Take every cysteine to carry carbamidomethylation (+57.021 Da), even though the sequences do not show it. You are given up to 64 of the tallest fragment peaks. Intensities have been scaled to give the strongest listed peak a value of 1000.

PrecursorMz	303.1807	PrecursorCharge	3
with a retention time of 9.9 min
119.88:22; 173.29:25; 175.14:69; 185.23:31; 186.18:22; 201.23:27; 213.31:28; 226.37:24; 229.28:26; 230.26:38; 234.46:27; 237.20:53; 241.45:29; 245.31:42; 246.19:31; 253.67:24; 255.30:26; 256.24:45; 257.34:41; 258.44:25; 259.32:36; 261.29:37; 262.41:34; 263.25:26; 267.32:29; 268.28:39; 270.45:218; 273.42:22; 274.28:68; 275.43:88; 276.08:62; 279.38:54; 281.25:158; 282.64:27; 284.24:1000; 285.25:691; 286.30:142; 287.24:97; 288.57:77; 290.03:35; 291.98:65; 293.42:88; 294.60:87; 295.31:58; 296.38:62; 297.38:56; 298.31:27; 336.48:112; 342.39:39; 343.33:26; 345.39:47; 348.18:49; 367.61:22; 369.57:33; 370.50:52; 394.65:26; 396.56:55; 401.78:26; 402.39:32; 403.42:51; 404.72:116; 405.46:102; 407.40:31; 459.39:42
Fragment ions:
y1: 175.14
y3: 459.39
y5++: 336.48
y6++: 404.72
y6+++: 270.45
b2: 237.20
Candidate: VHVIFHR
Probability: 65%
Other possibilities: VSRYRAR (prob. 5%)
Observed mass: 906.520 Da

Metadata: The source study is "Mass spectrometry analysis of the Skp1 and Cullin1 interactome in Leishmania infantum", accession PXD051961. The sample was obtained from Leishmania infantum. Sample details: material: promastigote cells; genotype: 3xmyc-mCherry::CUL1 tagged; treatment: anti-myc pull-down, bait CUL1; extract: anti-myc immunoprecipitate, on-bead tryptic digest. The digest was prepared with trypsin. Fragmentation: CID; instrument: LTQ Orbitrap Velos. Fragments were measured at unit resolution, so match them within 0.5 m/z.